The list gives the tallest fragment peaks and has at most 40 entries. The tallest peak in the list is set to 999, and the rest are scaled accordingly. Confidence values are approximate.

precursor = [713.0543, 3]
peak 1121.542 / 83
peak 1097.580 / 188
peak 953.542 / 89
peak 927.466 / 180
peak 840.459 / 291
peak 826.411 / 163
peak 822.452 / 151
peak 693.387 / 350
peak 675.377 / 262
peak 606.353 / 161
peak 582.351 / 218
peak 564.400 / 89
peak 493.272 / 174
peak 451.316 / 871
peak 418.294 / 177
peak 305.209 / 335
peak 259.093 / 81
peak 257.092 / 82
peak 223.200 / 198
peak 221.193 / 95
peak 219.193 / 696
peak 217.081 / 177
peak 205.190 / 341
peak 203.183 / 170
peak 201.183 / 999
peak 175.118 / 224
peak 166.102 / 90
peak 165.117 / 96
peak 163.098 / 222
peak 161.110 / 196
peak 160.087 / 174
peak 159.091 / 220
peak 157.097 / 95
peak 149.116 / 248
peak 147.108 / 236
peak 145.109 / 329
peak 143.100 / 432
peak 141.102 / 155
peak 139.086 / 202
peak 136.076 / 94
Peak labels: y1 +K[iTRAQ8plex] = 451.32, y2 +M = 582.35, y4 +DE = 826.41, y5 +T = 927.47, b2 +[iTRAQ8plex]-GM = 493.27, b3 +L = 606.35, b4 +S = 693.39, b5 +F = 840.46, b6 +L = 953.54, b8 +SG = 1097.58, b4-H2O = 675.38, b5-H2O = 822.45, cleaved tag = 305.21
Candidates:
- [iTRAQ8plex]-GMLSFLSGITDEMK[iTRAQ8plex] - high, 99%
Chemical formula: C80[13C]14H157N21[15N]2O28S2; Share of listed intensity explained: 36%; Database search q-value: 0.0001

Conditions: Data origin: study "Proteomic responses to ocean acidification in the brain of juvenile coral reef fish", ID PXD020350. Sampled organism(s): Acanthochromis polyacanthus. Sample conditions: material: whole brain; time: juvenile, 5 weeks old; extract: protein, tryptic peptides, SCX fractionated; mixed channels: control and elevated CO2 (short-term, long-term, inter-generational) for sensitive and tolerant parental phenotypes. The proteins were cleaved with trypsin. Mass spectrometer used: Q Exactive HF.